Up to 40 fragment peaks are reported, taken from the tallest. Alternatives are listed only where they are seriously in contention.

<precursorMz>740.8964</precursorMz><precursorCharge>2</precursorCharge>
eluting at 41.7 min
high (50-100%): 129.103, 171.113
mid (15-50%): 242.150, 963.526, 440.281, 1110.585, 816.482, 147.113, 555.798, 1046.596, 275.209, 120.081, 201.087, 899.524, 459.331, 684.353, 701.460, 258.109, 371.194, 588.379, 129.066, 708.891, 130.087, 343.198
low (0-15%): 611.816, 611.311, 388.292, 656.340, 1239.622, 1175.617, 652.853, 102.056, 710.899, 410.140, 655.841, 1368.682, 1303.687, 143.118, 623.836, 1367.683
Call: IGAEFM[+15.9949]DIEALKK 99%
Molecular formula: C66H109N15O21S; Calculated mass: 1479.7643 Da; Intensity explained: 93%; Bond coverage: 12 of 12; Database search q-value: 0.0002; Species: Dictyostelium discoideum; Order taken from the database: none
Assignments:
| m/z | ion |
|---|---|
| 129.103 | y1-H2O |
| 171.113 | b2 |
| 242.150 | b3 |
| 963.526 | y8 |
| 1110.585 | y9 |
| 816.482 | y7 |
| 147.113 | y1 |
| 555.798 | y9^2 |
| 1046.596 | y9-CH4SO |
| 275.209 | y2 |
| 120.081 | F immonium |
| 201.087 | int(AE) |
| 899.524 | y8-CH4SO |
| 459.331 | y4 |
| 684.353 | y12^2 |
| 701.460 | y6 |
| 258.109 | int(GAE) |
| 371.194 | b4 |
| 588.379 | y5 |
| 129.066 | int(GA) |
| 708.891 | parent-CH4SO^2 |
| 130.087 | y1-NH3 |
| 343.198 | a4 |
| 611.816 | y10-NH3^2 |
| 611.311 | y10-H2O^2 |
| 388.292 | y3 |
| 656.340 | y11^2 13C |
| 1239.622 | y10 |
| 102.056 | E immonium |
| 410.140 | int(FM[+15.9949]D) |
| 655.841 | y11^2 |
| 1368.682 | y12 13C |
| 1303.687 | y12-CH4SO |
| 143.118 | a2 |
| 623.836 | y11-CH4SO^2 |
| 1367.683 | y12 |

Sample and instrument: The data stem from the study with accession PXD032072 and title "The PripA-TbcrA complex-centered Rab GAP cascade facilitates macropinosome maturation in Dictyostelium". Organism: Dictyostelium discoideum. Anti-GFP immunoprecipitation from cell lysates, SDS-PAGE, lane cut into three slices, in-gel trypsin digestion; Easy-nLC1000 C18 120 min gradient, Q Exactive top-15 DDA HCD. Digestion enzyme: trypsin. MS/MS on Q Exactive, fragmentation by HCD.